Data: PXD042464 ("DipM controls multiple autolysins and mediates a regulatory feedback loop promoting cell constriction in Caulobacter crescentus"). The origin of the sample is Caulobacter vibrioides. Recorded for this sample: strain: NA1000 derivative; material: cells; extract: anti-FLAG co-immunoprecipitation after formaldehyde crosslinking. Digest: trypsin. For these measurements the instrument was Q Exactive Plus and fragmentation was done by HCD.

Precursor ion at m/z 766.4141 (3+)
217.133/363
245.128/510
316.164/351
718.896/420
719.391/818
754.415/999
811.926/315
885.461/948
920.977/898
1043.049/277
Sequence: IVPFAFDAPEGDLALARPIER
Confidence: probable, 90%
Next best: none close
Modified residues: none | Matched intensity: 86% | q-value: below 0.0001 | Organism: Caulobacter vibrioides
Peak assignments: int(PF-28) = 217.133; int(PF) = 245.128; int(PFA) = 316.164; y13^2 = 718.896; y14^2 = 754.415; y15^2 = 811.926; y16^2 = 885.461; y17^2 = 920.977; y19^2 = 1043.049